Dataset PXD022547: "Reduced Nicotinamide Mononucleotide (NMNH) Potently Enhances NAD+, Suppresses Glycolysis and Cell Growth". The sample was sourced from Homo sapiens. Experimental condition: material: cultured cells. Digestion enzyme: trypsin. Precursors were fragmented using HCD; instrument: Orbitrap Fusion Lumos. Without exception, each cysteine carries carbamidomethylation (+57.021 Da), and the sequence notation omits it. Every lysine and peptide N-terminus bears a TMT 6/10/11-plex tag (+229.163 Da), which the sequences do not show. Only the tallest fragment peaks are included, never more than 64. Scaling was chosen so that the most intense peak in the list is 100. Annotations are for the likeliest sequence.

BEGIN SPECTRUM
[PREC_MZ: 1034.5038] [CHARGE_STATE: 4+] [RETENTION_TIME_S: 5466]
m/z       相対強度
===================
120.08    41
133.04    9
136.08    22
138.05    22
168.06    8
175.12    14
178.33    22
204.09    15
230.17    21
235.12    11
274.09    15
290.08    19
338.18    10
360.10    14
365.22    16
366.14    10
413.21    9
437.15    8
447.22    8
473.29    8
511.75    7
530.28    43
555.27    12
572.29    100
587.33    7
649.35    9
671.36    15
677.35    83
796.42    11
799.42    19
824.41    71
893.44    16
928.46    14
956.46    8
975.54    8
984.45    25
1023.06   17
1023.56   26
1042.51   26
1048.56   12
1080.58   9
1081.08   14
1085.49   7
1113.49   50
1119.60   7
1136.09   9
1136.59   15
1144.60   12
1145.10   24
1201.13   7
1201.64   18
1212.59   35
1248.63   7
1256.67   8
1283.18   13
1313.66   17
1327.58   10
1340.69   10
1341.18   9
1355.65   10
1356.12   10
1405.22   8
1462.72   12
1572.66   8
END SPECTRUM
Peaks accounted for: 175.12 [y1], 338.18 [y2], 572.29 [y4], 671.36 [y5], 799.42 [y6], 928.46 [y7], 1042.51 [y8], 1313.66 [y11], 1023.06 [y15²⁺], 1080.58 [y16²⁺], 1144.60 [y17²⁺], 530.28 [b3], 677.35 [b4], 824.41 [b5], 984.45 [b6], 1113.49 [b7], 1327.58 [b9], 555.27 [y4-NH3], 1136.09 [y17-NH3²⁺], 649.35 [a4], 796.42 [a5], 1085.49 [a7], 235.12 [internal-PH], 290.08 [internal-CE], 360.10 [internal-DED], 437.15 [internal-FCE], 120.08 [F immonium], 133.04 [C(cam) immonium], 136.08 [Y immonium], 230.17 [whole tag], 1023.56 [y15²⁺ isotope], 1081.08 [y16²⁺ isotope], 1136.59 [y17-NH3²⁺ isotope], 1145.10 [y17²⁺ isotope]
Match: GNEFFCEVDEDYIQDKFNLTGLNEQVPHYR
Estimated probability: 0.99
Mods: only the fixed ones
Chemical formula: C179[13C]8H274N44[15N]2O58S
Calculated monoisotopic mass: 4133.9835 Da
Mass error: +0.6 ppm
Bonds covered: 17 of 29
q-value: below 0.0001
Protein match: Casein kinase II subunit beta (CSNK2B, P67870)
Order taken from the database: G1-E3, V8-D9, E10-I13, K16-L19, T20-L22, P27-H28